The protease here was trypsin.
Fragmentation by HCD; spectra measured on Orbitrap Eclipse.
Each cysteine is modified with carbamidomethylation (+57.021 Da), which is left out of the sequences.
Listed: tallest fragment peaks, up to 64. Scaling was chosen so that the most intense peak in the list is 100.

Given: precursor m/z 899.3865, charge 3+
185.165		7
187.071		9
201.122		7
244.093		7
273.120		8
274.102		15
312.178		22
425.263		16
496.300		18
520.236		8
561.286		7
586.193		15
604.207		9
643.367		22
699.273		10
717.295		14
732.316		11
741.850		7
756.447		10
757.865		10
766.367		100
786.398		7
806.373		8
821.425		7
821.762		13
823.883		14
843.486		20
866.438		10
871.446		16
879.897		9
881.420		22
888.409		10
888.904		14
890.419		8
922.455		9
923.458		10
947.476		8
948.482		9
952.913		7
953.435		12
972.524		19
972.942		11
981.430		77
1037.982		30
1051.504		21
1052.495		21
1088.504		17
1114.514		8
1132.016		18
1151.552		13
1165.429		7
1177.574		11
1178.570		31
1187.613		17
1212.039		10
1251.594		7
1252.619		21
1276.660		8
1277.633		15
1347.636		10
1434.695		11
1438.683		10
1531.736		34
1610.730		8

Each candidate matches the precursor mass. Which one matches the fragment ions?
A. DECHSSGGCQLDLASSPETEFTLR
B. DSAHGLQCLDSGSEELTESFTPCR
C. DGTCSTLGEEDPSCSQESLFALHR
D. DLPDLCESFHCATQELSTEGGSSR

C
Matching b and y ions: 0 for A, 2 for B, 22 for C and 1 for D.

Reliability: 0.99
Ion assignments:
internal GE 187.07
internal SL 201.12
b3 274.10
y2 312.18
y3 425.26
y4 496.30
b6-H2O 604.21
y5 643.37
b7-H2O 717.30
y6 756.45
y13-NH3^2 757.87
y13^2 766.37
y14^2 823.88
y7 843.49
y15-NH3^2 879.90
y15^2 888.41
y15^2 iso1 888.90
y16^2 952.91
y8 972.52
y17^2 981.43
y18^2 1037.98
y19^2 1088.50
y20^2 1132.02
b11 1165.43
y10 1187.61
y21^2 1212.04
y11 1347.64
y12 1434.70
y13 1531.74
Probably co-isolated: GADYLVTEVENGGSLGSK (2+), giving b3 244.09, b5 520.24, y10 947.48, y12 1177.57